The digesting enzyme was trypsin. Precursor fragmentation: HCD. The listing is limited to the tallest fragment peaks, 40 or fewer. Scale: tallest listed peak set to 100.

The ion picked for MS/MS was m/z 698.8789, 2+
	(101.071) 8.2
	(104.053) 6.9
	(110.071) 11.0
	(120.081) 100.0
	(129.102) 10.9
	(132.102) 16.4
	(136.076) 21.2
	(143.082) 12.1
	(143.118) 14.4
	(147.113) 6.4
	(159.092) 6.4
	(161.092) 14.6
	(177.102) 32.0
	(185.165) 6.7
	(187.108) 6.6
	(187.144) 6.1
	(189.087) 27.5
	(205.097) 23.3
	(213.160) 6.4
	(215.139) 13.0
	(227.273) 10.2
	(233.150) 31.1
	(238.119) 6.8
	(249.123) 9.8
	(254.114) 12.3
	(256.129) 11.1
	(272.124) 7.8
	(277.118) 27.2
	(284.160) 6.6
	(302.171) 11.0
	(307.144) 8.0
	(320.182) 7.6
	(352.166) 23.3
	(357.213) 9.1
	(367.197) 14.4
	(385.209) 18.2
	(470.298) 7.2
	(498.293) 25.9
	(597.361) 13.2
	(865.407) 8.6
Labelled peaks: 120.081 [immonium F]; 177.102 [a(2)]; 233.150 [y(2)]; 189.087 [internal ST]; 277.118 [internal FE]; 498.293 [internal PSSIL]; 205.097 [b(2)]; 352.166 [b(3)]; 385.209 [internal PSSI]; 132.102 [y(1)]; 161.092 [internal ST-28]; 597.361 [internal PSSILV]; 215.139 [y(2)-18]; 254.114 [internal PSS-18]; 302.171 [y(3)-18]; 249.123 [internal FE-28]; 865.407 [b(8)]; 272.124 [internal PSS]; 320.182 [y(3)]; 185.165 [internal LV-28]; 187.108 [internal VS]; 213.160 [internal LV]
Best hit: GFFEPSSILVSTL (0.90)
Monoisotopic mass: 1395.7286 Da
Share of listed intensity explained: 71%
Bond coverage: 6 of 12
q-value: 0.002
Neutral mass: 1395.743 Da
Termini: one end was not made by the enzyme